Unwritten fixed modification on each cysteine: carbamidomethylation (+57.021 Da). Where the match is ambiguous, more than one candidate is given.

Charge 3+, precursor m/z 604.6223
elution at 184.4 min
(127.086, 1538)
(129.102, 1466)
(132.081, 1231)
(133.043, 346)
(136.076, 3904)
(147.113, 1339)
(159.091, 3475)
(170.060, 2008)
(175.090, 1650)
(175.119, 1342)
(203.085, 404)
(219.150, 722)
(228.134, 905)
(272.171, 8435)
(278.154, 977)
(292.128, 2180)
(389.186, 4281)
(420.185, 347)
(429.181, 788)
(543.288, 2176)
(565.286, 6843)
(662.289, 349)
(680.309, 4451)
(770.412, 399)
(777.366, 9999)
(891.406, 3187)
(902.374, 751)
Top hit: AMYQQSVINPDGFWR
Confidence: strong
Next best: n/a
Mods: none | Calculated mass: 1810.8461 Da | Matched intensity: 66% | Backbone bonds with an ion: 6 of 14 | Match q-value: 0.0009 | Source protein: Acetyl-coenzyme A synthetase 1 (acsA1, Q88EH6) | Location: 26-40 | Species: Pseudomonas putida | Observed mass: 1810.845 Da | Order not fixed by the main ion series: A1-M2, Y3-I8, G12-W14
Assigned peaks:
175.119	y(1)
565.286	y(4)
680.309	y(5)
777.366	y(6)
389.186	y(6) 2+
891.406	y(7)
203.085	b(2)
175.090	a(2)
228.134	int(IN)
292.128	int(YQ)
420.185	int(YQQ)
136.076	imm. Y
159.091	imm. W

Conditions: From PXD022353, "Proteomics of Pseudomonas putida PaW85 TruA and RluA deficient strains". Species sampled: Pseudomonas putida KT2440. Sample conditions: strain: PaW85 (KT2440 isogenic); material: whole cells; genotype: rluA deletion; medium: M9 glucose + casamino acids; time: mid-log phase. The proteins were cleaved with trypsin. Instrument used: LTQ Orbitrap XL.